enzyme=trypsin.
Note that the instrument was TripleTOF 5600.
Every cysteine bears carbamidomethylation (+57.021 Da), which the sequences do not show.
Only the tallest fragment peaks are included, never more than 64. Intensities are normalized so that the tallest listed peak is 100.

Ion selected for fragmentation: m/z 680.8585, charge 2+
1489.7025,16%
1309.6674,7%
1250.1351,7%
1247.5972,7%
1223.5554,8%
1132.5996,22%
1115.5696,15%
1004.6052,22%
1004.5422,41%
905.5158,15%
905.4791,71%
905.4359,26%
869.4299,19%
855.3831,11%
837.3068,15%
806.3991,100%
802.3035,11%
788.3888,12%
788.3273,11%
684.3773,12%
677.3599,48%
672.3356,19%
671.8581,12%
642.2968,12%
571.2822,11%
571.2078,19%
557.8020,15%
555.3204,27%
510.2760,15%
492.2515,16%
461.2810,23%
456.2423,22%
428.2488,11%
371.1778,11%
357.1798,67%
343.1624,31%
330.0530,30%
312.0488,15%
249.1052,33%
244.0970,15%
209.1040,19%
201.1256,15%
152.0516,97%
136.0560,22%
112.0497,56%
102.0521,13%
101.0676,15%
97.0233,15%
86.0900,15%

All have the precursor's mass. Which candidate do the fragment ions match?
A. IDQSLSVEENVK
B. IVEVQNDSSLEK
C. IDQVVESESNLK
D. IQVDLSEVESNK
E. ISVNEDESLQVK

C (IDQVVESESNLK). Matched fragment ions of the b and y series: 4 for A, 1 for B, 9 for C, 2 for D and 2 for E.

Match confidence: 99%
Ion assignments: 201.1256 (a2), 357.1798 (b3), 456.2423 (b4), 461.2810 (y4), 555.3204 (b5), 557.8020 (y10-H2O 2+), 671.8581 (prec-H2O 2+), 672.3356 (prec-NH3 2+), 677.3599 (y6), 684.3773 (b6), 788.3888 (y7-H2O), 806.3991 (y7), 905.4791 (y8), 1004.5422 (y9), 1115.5696 (y10-NH3), 1132.5996 (y10), 1247.5972 (y11)